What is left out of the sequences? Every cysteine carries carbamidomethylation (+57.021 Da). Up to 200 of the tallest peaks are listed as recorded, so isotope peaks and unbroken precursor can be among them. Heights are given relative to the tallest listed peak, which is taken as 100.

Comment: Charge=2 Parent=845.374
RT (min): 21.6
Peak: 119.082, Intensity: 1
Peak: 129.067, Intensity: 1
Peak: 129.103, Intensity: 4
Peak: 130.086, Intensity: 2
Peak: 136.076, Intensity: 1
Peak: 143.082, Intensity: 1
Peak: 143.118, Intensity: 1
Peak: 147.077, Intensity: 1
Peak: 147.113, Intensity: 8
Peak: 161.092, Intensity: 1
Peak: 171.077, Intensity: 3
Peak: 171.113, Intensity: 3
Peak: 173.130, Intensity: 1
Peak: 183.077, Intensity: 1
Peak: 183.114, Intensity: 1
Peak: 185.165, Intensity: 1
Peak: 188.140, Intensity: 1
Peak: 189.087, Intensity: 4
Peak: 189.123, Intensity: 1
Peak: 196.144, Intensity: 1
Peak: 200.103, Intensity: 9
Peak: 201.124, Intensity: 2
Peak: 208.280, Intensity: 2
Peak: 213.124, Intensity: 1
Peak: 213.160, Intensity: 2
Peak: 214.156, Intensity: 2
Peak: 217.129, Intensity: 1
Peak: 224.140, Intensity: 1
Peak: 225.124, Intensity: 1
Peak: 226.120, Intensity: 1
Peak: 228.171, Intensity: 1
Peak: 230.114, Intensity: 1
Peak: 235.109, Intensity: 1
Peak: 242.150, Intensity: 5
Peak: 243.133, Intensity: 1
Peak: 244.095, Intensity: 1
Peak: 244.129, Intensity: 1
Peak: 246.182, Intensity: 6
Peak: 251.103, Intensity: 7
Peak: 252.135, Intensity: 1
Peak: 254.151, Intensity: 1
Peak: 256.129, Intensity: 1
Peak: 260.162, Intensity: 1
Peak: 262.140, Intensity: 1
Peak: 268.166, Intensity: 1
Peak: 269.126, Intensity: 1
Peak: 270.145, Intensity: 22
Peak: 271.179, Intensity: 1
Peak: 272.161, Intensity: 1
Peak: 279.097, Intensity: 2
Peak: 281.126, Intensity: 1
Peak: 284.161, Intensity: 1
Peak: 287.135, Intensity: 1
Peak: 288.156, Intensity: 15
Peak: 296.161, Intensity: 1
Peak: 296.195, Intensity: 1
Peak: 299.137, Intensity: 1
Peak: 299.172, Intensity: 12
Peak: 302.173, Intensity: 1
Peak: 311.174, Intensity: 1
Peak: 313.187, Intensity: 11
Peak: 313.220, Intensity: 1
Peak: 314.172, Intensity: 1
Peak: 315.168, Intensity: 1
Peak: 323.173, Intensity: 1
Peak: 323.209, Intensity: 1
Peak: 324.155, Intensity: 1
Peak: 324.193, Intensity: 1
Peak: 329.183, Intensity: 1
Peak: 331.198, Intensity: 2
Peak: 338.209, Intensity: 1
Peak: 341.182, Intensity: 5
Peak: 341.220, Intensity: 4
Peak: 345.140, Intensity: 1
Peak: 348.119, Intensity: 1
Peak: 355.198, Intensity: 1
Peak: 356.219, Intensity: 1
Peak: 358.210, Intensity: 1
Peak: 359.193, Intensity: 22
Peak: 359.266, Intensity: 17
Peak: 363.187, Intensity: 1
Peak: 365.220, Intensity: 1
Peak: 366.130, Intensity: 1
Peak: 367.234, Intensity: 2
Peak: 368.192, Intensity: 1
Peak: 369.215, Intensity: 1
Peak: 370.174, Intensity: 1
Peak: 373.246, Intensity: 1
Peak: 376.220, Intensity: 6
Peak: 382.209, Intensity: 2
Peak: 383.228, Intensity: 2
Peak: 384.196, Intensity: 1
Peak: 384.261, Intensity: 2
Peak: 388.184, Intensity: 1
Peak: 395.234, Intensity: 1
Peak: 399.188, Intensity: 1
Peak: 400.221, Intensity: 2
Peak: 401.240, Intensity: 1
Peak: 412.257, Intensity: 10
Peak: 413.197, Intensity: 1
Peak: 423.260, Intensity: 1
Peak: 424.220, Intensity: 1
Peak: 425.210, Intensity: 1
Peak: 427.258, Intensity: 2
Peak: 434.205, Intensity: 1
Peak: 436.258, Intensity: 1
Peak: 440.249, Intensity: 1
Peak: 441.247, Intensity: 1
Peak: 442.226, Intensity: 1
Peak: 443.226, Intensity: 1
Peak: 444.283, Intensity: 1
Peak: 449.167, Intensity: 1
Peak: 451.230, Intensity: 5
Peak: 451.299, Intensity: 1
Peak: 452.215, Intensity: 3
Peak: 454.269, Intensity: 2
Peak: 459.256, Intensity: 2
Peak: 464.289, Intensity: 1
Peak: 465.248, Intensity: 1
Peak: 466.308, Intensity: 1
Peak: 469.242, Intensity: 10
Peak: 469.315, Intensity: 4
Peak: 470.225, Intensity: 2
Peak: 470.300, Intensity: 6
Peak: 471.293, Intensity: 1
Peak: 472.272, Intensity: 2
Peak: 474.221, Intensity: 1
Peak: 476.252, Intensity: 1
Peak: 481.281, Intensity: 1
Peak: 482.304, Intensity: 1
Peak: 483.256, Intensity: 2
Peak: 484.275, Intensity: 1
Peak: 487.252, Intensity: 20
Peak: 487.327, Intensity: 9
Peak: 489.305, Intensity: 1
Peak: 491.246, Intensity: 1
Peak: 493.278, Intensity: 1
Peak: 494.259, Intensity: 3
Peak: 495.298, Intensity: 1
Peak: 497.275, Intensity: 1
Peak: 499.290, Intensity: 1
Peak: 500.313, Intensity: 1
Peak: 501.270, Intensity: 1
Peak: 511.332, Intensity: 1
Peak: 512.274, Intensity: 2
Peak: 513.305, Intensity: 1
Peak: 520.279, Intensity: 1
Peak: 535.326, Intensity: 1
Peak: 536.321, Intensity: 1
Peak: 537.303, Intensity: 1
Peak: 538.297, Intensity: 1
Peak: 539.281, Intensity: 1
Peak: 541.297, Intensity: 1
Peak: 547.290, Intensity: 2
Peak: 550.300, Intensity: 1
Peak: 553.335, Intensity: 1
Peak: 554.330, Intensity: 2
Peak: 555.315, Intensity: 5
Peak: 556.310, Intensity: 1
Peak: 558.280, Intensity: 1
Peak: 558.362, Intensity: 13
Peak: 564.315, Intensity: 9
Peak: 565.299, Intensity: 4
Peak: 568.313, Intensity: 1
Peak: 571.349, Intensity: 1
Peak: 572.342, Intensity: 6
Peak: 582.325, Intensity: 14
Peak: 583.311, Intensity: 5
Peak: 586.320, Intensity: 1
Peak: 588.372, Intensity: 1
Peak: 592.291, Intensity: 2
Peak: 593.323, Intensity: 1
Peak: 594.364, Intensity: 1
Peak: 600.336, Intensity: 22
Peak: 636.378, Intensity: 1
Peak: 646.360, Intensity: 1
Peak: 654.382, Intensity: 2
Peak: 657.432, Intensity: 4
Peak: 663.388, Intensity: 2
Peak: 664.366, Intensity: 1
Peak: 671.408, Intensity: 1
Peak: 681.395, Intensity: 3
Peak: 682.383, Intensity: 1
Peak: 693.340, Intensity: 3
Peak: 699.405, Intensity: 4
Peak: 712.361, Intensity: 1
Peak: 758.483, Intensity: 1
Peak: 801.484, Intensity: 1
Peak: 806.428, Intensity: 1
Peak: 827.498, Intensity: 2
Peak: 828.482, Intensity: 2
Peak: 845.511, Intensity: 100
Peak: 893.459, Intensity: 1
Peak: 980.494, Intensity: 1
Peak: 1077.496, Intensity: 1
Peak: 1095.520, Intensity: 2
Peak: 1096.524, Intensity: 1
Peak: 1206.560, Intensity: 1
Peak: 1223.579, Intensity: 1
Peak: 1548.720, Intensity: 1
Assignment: DYSTQDSSITTQTDK [0.90]
Modifications: none
Chemical formula: C68H108N18O32
Cleavages seen: 13 of 14
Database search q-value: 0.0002
Source protein: Ankyrin 2 (ANK2, A0ABI7Y0V4)
Position in protein: 2914-2928
Order taken from the database: D1-Y2
Peak annotations: 129.103: y1-18, 130.086: y1-17, 136.076: Y immonium, 147.113: y1, 244.129: y2-18, 251.103: a2, 262.140: y2, 279.097: b2, 348.119: b3-18, 363.187: y3, 366.130: b3, 449.167: b4-18, 474.221: y4-17, 491.246: y4, 592.291: y5, 693.340: y6, 806.428: y7, 893.459: y8, 980.494: y9, 1077.496: y10-18, 1095.520: y10, 1096.524: y10+i, 1206.560: y11-17, 1223.579: y11

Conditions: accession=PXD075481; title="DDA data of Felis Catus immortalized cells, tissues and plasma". Sample origin: Felis catus. The digesting enzyme was trypsin. Fragmentation was carried out by HCD, with Q Exactive HF as the instrument.